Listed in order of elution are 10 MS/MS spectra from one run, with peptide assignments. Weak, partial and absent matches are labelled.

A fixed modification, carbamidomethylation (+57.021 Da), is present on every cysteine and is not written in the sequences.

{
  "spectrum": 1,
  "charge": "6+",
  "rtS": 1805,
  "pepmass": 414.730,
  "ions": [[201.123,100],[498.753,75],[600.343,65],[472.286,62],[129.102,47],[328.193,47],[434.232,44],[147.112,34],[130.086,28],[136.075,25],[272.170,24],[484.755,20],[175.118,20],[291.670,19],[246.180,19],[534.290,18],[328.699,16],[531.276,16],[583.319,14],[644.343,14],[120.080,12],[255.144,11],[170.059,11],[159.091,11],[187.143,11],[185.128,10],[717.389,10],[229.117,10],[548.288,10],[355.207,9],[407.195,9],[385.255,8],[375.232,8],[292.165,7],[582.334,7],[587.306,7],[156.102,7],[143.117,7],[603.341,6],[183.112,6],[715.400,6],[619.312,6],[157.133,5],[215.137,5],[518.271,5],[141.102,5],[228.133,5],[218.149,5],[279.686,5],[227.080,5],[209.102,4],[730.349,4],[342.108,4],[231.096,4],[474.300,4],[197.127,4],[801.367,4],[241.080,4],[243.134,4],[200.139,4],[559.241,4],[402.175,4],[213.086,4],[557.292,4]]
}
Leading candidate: unknown

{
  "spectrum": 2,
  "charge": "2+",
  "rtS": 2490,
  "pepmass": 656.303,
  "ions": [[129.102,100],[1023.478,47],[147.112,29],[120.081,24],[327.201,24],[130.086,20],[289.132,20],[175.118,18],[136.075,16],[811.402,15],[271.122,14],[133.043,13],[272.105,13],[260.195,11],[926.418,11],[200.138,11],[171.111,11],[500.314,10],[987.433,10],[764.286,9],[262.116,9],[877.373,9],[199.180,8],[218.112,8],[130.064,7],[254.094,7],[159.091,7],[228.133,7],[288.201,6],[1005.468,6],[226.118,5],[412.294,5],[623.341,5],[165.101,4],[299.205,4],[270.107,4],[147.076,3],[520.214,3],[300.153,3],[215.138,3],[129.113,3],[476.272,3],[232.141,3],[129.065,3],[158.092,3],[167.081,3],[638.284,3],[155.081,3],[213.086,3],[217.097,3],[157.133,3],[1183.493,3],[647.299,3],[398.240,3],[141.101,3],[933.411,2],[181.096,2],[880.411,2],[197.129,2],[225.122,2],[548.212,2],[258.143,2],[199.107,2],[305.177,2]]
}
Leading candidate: KCPN(deam)GMFSEIK
Estimated probability: 0.99
Next best: none close
Modifications: deamidation on N4
Calculated mass: 1310.5999 Da
Bonds covered: 8 of 10
Interpreted peaks: 147.112 is y1, 260.195 is y2, 476.272 is y4, 623.341 is y5, 811.402 is y7, 926.418 is y8, 1023.478 is y9, 1183.493 is y10, 289.132 is b2, 129.102 is y1-H2O, 130.086 is y1-NH3, 1005.468 is y9-H2O, 271.122 is b2-H2O, 272.105 is b2-NH3, 647.299 is parent-H2O++, 270.107 is int. PN(deam)G, 548.212 is int. PN(deam)GMF, 120.081 is immonium F, 133.043 is immonium C(cam)

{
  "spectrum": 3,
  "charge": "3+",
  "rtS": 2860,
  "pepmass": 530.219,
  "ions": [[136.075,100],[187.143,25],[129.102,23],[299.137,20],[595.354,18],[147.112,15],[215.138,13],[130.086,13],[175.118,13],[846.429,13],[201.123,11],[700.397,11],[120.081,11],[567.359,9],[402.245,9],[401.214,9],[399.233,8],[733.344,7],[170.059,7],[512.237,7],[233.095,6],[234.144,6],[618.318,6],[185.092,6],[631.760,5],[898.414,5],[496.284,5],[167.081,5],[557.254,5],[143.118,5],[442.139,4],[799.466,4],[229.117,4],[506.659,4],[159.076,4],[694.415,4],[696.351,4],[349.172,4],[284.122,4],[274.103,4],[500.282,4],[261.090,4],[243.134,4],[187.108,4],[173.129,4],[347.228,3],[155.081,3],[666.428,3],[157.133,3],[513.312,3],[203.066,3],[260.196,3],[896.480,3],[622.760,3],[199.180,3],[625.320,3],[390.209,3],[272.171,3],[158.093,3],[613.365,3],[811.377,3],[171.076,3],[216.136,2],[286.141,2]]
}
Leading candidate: YYTSASGDEMVSLK with a calcium ion in place of two protons (+37.947 Da) (unlocalised)
Estimated probability: 0.40
Next best: none close
Interpreted peaks: 147.112 is y1, 260.196 is y2, 347.228 is y3, 631.760 is y12++, 129.102 is y1-H2O, 130.086 is y1-NH3, 215.138 is y4-NH3++, 622.760 is y12-H2O++, 299.137 is a2, 136.075 is immonium Y

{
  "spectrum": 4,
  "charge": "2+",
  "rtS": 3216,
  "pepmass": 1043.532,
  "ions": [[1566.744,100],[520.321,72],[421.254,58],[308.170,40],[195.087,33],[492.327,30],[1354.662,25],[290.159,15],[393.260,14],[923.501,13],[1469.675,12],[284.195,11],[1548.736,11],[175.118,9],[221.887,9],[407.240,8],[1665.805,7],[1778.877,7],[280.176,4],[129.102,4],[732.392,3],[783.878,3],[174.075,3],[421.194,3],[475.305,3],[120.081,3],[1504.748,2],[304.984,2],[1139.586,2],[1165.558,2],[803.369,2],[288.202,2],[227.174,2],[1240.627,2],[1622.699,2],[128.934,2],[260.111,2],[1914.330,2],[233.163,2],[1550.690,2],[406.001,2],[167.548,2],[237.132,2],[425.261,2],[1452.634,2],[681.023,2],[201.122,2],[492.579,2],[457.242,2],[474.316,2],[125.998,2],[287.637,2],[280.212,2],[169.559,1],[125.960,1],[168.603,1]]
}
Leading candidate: HGLLVPN(deam)NTTDQELQHIR
Estimated probability: 0.99
Next best: none close
Modifications: deamidation on N7
Calculated mass: 2085.0603 Da
Bonds covered: 12 of 17
Interpreted peaks: 175.118 is y1, 288.202 is y2, 425.261 is y3, 923.501 is y7, 1139.586 is y9, 1240.627 is y10, 1354.662 is y11, 1469.675 is y12, 1566.744 is y13, 783.878 is y13++, 1665.805 is y14, 1778.877 is y15, 195.087 is b2, 308.170 is b3, 421.254 is b4, 520.321 is b5, 732.392 is b7, 1548.736 is y13-H2O, 290.159 is b3-H2O, 280.176 is a3, 393.260 is a4, 492.327 is a5, 227.174 is int. LL, 284.195 is int. GLL

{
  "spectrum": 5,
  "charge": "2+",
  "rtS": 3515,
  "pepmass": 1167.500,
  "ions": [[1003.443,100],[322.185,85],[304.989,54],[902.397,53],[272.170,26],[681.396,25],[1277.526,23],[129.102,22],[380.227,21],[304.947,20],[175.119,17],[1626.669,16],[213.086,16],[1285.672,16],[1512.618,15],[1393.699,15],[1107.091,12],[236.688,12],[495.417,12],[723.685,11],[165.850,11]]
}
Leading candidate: DPDPPGKDFSPYDYSQSDFR as its M+1 isotope
Estimated probability: 0.90
Next best: none close
Modifications: none
Calculated mass: 2331.9920 Da
Bonds covered: 7 of 19
Interpreted peaks: 175.119 is y1, 322.185 is y2, 902.397 is y7, 1277.526 is y10, 1626.669 is y13, 1003.443 is y17++, 213.086 is b2, 380.227 is int. PPGK

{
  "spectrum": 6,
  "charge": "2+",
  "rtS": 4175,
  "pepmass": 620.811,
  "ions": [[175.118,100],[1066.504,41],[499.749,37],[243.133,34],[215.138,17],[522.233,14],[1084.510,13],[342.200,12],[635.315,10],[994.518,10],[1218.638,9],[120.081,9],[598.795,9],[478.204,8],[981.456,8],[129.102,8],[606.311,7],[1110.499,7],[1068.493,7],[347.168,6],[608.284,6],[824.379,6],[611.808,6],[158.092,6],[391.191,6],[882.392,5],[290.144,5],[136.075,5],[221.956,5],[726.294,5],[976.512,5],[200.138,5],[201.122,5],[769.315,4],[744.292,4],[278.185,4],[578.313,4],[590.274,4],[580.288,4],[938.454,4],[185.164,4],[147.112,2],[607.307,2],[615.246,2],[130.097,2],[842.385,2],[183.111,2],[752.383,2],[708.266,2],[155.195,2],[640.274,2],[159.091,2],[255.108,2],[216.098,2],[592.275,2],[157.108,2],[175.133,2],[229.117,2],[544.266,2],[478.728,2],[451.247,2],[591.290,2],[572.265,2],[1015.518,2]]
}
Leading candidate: IEVIEIMTDR, carrying a sodium ion in place of a proton (+21.982 Da) at an undetermined site
Estimated probability: 0.90
Next best: none close
Interpreted peaks: 175.118 is y1, 290.144 is y2, 391.191 is y3, 522.233 is y4, 635.315 is y5, 499.749 is y8++, 243.133 is b2, 342.200 is b3, 606.311 is b5, 1066.504 is b9, 157.108 is y1-H2O, 158.092 is y1-NH3, 769.315 is y6-NH3, 882.392 is y7-NH3, 981.456 is y8-NH3, 1110.499 is y9-NH3, 215.138 is a2, 578.313 is a5, 611.808 is parent-H2O++, 201.122 is int. EV-CO, 229.117 is int. EV

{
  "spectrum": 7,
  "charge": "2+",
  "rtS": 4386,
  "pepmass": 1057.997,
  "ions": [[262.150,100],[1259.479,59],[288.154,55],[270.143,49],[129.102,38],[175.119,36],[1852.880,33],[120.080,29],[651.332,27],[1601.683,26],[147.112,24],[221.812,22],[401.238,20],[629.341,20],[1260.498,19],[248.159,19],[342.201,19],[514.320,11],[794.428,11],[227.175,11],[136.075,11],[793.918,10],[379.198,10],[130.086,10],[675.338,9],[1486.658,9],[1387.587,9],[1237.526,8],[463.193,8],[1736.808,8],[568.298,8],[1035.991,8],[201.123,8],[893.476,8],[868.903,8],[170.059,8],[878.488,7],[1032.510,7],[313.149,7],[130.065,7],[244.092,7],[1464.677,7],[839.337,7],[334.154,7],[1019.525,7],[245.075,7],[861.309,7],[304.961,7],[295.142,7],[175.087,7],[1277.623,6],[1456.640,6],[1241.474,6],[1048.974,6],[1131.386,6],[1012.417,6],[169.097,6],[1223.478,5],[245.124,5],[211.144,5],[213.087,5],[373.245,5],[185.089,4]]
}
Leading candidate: SSILLDVKPWDDETDMTK plus a sodium ion in place of a proton (+21.982 Da), site not determined
Estimated probability: 0.90
Next best: none close
Interpreted peaks: 147.112 is y1, 248.159 is y2, 379.198 is y3, 839.337 is y7, 1259.479 is y10, 1387.587 is y11, 1486.658 is y12, 1601.683 is y13, 288.154 is b3, 401.238 is b4, 514.320 is b5, 629.341 is b6, 1736.808 is b15, 868.903 is b15++, 129.102 is y1-H2O, 130.086 is y1-NH3, 1241.474 is y10-H2O, 270.143 is b3-H2O, 373.245 is a4, 1048.974 is parent-H2O++, 342.201 is int. LLD

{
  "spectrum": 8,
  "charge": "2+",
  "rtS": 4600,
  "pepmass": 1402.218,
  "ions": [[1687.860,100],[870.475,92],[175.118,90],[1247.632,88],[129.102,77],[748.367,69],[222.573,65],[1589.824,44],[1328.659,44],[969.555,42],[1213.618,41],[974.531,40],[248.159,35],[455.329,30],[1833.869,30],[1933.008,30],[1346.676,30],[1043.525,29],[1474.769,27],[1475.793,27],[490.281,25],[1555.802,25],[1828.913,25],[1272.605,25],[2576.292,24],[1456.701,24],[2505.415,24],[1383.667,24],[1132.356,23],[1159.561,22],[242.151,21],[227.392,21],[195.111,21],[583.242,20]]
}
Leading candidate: KLQIQCVVEDDKVGTDLLEEEITK as its M+1 isotope
Estimated probability: 0.90
Next best: none close
Modifications: only the fixed ones
Calculated mass: 2801.4368 Da
Bonds covered: 10 of 23
Interpreted peaks: 248.159 is y2, 490.281 is y4, 748.367 is y6, 974.531 is y8, 1247.632 is y11, 1346.676 is y12, 1474.769 is y13, 1589.824 is y14, 1833.869 is y16, 870.475 is b7, 969.555 is b8, 1213.618 is b10, 1328.659 is b11, 1555.802 is b13, 1828.913 is b16, 129.102 is y1-H2O, 1687.860 is y15-NH3, 1272.605 is y22-NH3++, 242.151 is int. LQ

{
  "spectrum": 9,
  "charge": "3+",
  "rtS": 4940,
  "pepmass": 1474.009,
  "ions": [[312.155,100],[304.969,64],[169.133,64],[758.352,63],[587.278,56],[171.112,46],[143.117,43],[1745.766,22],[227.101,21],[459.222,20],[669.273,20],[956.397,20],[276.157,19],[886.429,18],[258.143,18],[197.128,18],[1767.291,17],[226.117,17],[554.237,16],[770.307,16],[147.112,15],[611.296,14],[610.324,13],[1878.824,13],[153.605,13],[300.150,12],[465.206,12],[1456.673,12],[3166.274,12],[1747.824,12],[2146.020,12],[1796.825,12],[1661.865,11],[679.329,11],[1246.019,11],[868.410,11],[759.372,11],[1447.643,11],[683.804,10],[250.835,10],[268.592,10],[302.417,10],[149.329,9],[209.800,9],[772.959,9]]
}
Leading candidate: GLEPVDFQPQAGFAADGVESGTVFSDINLQEKDWTDYDEK as its M+2 isotope
Estimated probability: 0.80
Next best: GLEPVDFQPQ(deam)AGFAADGVESGTVFSDINLQEKDWTDYDEK as its M+1 isotope 0.05
The 1 Da shift has two readings: isotope or deamidation.
Interpreted peaks (first sequence): 147.112 is y1, 276.157 is y2, 554.237 is y4, 669.273 is y5, 770.307 is y6, 956.397 is y7, 1796.825 is y14, 171.112 is b2, 300.150 is b3, 611.296 is b6, 886.429 is b8, 258.143 is y2-H2O, 868.410 is b8-H2O, 143.117 is a2, 312.155 is int. PVD, 459.222 is int. PVDF, 587.278 is int. PVDFQ

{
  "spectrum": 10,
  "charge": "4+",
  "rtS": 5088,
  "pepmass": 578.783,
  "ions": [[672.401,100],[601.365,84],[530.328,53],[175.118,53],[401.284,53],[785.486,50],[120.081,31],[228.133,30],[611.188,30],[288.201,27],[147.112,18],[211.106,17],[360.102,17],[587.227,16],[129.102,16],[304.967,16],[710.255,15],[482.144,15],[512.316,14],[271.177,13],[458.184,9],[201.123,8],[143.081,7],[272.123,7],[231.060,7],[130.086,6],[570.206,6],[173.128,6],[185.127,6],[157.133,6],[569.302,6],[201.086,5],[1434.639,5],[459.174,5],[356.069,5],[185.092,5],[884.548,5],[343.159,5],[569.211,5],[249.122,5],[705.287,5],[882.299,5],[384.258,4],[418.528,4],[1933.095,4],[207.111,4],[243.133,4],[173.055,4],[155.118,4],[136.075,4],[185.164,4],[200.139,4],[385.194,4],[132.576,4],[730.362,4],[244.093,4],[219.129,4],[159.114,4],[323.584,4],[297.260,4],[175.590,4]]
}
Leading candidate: VQDDEVGDGTTSVTVLAAELLR with an aluminium ion in place of three protons (+23.958 Da); the site is not settled
Estimated probability: 0.90
Next best: none close
Interpreted peaks: 175.118 is y1, 288.201 is y2, 401.284 is y3, 530.328 is y4, 601.365 is y5, 672.401 is y6, 785.486 is y7, 884.548 is y8, 228.133 is b2, 343.159 is b3, 482.144 is b4, 611.188 is b5, 710.255 is b6, 882.299 is b8, 271.177 is y2-NH3, 384.258 is y3-NH3, 512.316 is y4-H2O, 211.106 is b2-NH3, 200.139 is a2, 143.081 is int. AA, 157.133 is int. LA-CO, 173.055 is int. GD, 173.128 is int. VT-CO, 185.127 is int. LA, 201.086 is int. AE, 201.123 is int. VT, 243.133 is int. EL, 244.093 is int. QD, 272.123 is int. VGD

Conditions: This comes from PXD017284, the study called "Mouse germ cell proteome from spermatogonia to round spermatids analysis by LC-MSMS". The origin of the sample is Mus musculus. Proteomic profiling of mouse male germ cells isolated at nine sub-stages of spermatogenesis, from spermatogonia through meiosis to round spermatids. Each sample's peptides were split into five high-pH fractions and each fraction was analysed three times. Proteins were proteolysed with trypsin. Which instrument and fragmentation? Q Exactive HF and HCD.